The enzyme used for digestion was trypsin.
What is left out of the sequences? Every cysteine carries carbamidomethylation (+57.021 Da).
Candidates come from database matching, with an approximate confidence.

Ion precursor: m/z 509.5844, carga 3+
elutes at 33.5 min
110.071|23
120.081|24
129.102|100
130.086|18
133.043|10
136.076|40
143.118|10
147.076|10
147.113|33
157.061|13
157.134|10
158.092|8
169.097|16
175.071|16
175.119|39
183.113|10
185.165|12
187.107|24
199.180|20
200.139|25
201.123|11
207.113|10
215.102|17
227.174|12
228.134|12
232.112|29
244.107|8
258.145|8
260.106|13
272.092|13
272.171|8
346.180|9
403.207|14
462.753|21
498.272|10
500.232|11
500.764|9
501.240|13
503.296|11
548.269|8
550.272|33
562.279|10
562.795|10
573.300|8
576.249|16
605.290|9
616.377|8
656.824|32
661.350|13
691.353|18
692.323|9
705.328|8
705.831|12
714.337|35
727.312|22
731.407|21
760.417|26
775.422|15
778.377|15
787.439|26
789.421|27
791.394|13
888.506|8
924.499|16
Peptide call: VDGMEAHGNTQIVR
Confidence in the match: 99%
Mods: none
Precursor mass error: +0.4 ppm
Share of listed intensity explained: 26%
Backbone bonds with an ion: 8 of 13
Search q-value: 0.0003
Peak annotations: 110.071 imm. H; 158.092 y1-NH3; 175.119 y1; 187.107 a2; 215.102 b2; 462.753 y8++; 498.272 y9++; 562.795 y10++; 616.377 y5; 656.824 y12++; 705.328 y13-H2O++; 705.831 y13-H2O++ 13C; 714.337 y13++; 787.439 y7; 924.499 y8